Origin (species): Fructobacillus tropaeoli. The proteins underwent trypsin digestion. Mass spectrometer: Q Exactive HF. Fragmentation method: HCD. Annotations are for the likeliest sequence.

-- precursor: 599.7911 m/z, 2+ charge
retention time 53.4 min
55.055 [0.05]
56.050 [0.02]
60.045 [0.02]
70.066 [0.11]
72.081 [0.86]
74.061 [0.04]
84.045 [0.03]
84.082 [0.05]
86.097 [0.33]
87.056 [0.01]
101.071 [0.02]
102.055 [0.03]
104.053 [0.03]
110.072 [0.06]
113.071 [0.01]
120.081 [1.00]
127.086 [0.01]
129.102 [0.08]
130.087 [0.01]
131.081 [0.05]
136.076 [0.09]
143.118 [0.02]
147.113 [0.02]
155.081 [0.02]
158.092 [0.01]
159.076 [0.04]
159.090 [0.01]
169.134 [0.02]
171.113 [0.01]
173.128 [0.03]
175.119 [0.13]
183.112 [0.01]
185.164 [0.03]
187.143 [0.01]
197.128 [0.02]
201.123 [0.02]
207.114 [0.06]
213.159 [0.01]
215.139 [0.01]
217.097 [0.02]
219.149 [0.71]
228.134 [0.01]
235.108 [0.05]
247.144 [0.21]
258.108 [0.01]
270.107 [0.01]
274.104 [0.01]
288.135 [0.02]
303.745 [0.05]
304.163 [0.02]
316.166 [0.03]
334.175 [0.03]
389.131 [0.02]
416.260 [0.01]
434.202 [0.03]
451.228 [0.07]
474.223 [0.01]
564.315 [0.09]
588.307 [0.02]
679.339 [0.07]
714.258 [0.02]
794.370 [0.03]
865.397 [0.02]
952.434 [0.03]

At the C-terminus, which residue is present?
Arginine, written R.

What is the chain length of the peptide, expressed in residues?
Residues: 10.

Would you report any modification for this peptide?
Nope.

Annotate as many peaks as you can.
175.119 [y1 +R], 304.163 [y2 +E], 451.228 [y3 +F], 564.315 [y4 +I], 679.339 [y5 +D], 794.370 [y6 +D], 865.397 [y7 +A], 952.434 [y8 +S], 247.144 [b2 +VF], 334.175 [b3 +S], 158.092 [y1-NH3], 434.202 [y3-NH3], 316.166 [b3-H2O], 219.149 [a2], 131.081 [int(SA-CO)], 159.076 [int(SA)], 207.114 [int(FS-CO)], 217.097 [int(FS-H2O)], 235.108 [int(FS)], 274.104 [int(SAD)], 389.131 [int(SADD)], 60.045 [imm(S)], 72.081 [imm(V)], 84.045 [imm(E-H2O)], 86.097 [imm(L/I)], 102.055 [imm(E)], 120.081 [imm(F)]

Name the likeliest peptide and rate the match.
VFSADDIFER
Match probability: 99%
Next best: n/a

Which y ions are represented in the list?
y1, y2, y3, y4, y5, y6, y7 and y8.

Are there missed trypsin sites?
None present.

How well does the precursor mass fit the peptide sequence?
The theoretical value, m/z 599.7906, yields a relative error of +0.9 ppm.

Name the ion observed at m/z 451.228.
At m/z 451.228: y3, corresponding to the last 3 residues (FER), charge 1+.